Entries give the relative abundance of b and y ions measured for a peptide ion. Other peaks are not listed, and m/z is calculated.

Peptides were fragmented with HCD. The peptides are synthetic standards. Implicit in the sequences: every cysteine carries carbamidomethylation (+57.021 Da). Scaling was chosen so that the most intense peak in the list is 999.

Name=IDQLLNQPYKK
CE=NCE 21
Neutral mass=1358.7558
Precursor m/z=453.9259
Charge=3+
       m/z          I      label
--------------------------------
   147.113         24         y1
   229.118        165         b2
   268.166         15     y4(2+)
   275.208          5         y2
   357.177         72         b3
   389.216         39     y6(2+)
   438.271          4         y3
   445.758        110     y7(2+)
   470.261         42         b4
   502.300        171     y8(2+)
   535.324         80         y4
   566.330        424     y9(2+)
   583.345         12         b5
   607.332          7    b10(2+)
   623.843        999    y10(2+)
   663.382         13         y5
   697.388          7         b6
   777.425         35         y6
   890.509         27         y7
  1003.594         14         y8

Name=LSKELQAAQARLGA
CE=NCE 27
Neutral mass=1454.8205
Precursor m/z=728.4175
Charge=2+
       m/z          I      label
--------------------------------
   201.123         44         b2
   260.160         30         y3
   329.218        211         b3
   416.262        166         y4
   443.249         16     y9(2+)
   458.261        555         b4
   487.299        267         y5
   571.345        388         b5
   598.841        284    b11(2+)
   615.357        338         y6
   628.359        991    y12(2+)
   655.383        318    b12(2+)
   671.875        564    y13(2+)
   683.894        133    b13(2+)
   686.394        687         y7
   699.404        258         b6
   757.432        999         y8
   770.441        220         b7
   841.478        107         b8
   885.490        889         y9
   969.536        102         b9
   998.574        746        y10
  1040.573         43        b10
  1127.617        599        y11
  1255.712         46        y12

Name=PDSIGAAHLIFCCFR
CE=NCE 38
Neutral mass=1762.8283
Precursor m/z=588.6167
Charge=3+
       m/z          I      label
--------------------------------
   175.119        198         y1
   213.087        432         b2
   300.119        288         b3
   322.187        128         y2
   375.182        328     b8(2+)
   413.203         28         b4
   431.725         44     b9(2+)
   470.225         28         b5
   482.218        102         y3
   541.262         63         b6
   576.776        159     y8(2+)
   612.294        143     y9(2+)
   612.299        143         b7
   642.249        256         y4
   647.813         24    y10(2+)
   676.324        115    y11(2+)
   732.866         59    y12(2+)
   749.358        101         b8
   776.382         73    y13(2+)
   789.317        777         y5
   833.895         63    y14(2+)
   902.401        999         y6
  1015.485        675         y7
  1152.544        249         y8
  1223.581        113         y9
  1294.618         32        y10
  1351.640        133        y11

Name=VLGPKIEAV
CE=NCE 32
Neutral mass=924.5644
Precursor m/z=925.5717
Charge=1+
       m/z          I      label
--------------------------------
   213.160         40         b2
   270.181        118         b3
   367.234         52         b4
   495.329        482         b5
   559.345         61         y5
   608.413        999         b6
   656.398        488         y6
   713.419        618         y7
   737.456        750         b7
   808.493        562         b8
   826.503        260         y8